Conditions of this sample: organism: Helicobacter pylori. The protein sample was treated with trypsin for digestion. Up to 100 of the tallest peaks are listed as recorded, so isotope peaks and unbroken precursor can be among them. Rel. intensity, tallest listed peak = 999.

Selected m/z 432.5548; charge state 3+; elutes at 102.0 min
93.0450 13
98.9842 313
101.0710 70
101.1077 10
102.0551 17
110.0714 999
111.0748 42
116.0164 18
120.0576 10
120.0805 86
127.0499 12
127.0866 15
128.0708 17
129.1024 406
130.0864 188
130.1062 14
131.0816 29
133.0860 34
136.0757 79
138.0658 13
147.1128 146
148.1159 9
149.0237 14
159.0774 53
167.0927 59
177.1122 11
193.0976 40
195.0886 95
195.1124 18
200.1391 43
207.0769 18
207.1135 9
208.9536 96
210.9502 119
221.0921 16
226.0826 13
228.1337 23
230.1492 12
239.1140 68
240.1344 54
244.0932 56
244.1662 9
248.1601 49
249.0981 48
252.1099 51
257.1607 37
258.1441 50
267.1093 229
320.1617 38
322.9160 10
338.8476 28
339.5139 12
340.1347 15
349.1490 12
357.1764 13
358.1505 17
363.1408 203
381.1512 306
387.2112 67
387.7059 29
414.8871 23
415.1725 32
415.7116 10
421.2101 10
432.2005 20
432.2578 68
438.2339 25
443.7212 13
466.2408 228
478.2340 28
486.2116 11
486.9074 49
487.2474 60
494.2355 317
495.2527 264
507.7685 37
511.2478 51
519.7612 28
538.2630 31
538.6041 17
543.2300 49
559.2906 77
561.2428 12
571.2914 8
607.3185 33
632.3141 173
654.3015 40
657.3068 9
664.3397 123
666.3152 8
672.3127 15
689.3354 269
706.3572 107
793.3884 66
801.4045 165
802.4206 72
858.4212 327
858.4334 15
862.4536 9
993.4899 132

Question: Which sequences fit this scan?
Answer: HENIIGHGYQK
Confidence: confident

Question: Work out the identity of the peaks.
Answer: 110.0714 -> imm H, 129.1024 -> y1-H2O, 858.4212 -> b8, 494.2355 -> b4, 381.1512 -> b3, 689.3354 -> y6, 495.2527 -> y4, 267.1093 -> b2, 466.2408 -> a4, 363.1408 -> b3-H2O, 130.0864 -> y1-NH3, 632.3141 -> y5, 801.4045 -> b7, 147.1128 -> y1, 664.3397 -> b6, 195.0886 -> int(GH), 136.0757 -> imm Y, 802.4206 -> y7, 101.0710 -> imm Q, 239.1140 -> a2, 167.0927 -> int(GH-CO), 244.0932 -> int(EN), 252.1099 -> int(GHG), 511.2478 -> b9²⁺, 258.1441 -> y2-NH3, 249.0981 -> b2-H2O, 200.1391 -> int(NI-CO), 111.0748 -> imm H iso1, 193.0976 -> int(GY-CO), 257.1607 -> y2-H2O, 607.3185 -> b5, 415.1725 -> int(GHGY), 478.2340 -> y4-NH3, 438.2339 -> y3, 228.1337 -> int(NI), 102.0551 -> imm E, 358.1505 -> int(HGY), 221.0921 -> int(GY), 672.3127 -> y6-NH3, 130.1062 -> y1-H2O iso1, 226.0826 -> int(EN-H2O), 357.1764 -> int(ENI), 349.1490 -> int(GYQ), 486.2116 -> int(HGYQ), 421.2101 -> y3-NH3, 101.1077 -> imm K, 148.1159 -> y1 iso1

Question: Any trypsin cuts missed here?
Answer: Zero missed sites.

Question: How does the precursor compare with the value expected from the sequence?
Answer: The calculated m/z comes out at 432.5546, for an error of +0.6 ppm.

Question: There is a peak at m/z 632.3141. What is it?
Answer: m/z: 632.3141 | Ion: y5 | Description: the last 5 residues (HGYQK), charge 1+